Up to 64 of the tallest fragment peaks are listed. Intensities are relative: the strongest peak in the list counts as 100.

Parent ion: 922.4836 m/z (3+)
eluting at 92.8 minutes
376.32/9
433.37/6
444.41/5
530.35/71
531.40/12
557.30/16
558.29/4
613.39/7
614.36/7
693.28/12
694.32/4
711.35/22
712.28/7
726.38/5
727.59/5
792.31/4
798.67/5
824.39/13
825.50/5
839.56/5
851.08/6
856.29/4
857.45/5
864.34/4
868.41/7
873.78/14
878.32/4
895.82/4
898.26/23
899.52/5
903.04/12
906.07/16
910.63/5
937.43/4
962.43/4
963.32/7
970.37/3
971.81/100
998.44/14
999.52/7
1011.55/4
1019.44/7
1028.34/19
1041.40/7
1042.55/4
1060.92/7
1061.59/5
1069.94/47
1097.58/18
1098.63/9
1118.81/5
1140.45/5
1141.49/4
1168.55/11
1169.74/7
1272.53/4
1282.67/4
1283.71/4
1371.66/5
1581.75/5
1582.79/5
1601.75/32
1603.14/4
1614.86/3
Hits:
1. (tmt)-DVLGPSTVVANSDESQLLT(ph)PGK(tmt) (near certain)
Mods: a TMT 6/10/11-plex tag on the N-terminus, phosphorylation on T19 and a TMT 6/10/11-plex tag on K22
Elemental formula: C111[13C]8H200N27[15N]2O43P
Mass error: -0.4 ppm
Explained intensity: 66%
Backbone bonds with an ion: 13 of 21
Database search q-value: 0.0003
Protein match: Oxysterol-binding protein-related protein 8 (OSBPL8, Q9BZF1)
Location: 21-42
Species: Homo sapiens
Measured neutral mass: 2764.429 Da
Peaks accounted for: y1 376.32, y2 433.37, y3 530.35, y5 824.39, y6 937.43, b3 557.30, b4 614.36, b7 899.52, b8 998.44, b9 1097.58, b10 1168.55, b11 1282.67, b15++ 851.08, b17++ 971.81, y4-H3PO4 613.39, y5-H3PO4 726.38, y6-H3PO4 839.56, b16-H2O++ 906.07, b17-H2O++ 962.43, b19-H3PO4++ 1069.94, y4 or b5 711.35, b18++ or y17++ 1028.34, y3 13C 531.40, b3 13C 558.29, y5 13C 825.50, b8 13C 999.52, b9 13C 1098.63, b10 13C 1169.74, b11 13C 1283.71

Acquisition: Sample species: Homo sapiens. Nuclear/cytosolic fractionation; LysC/trypsin digestion, TMT labelling and pooling, Fe-NTA phosphopeptide enrichment, high-pH reversed-phase fractionation (6 fractions); nanoLC on Accucore150 C18, Orbitrap Fusion Lumos, SPS-MS3 TMT. The enzyme used for digestion was trypsin. Note that the data were acquired on Orbitrap Fusion Lumos with CID fragmentation. The fragment scans are low resolution (about ±0.5 m/z).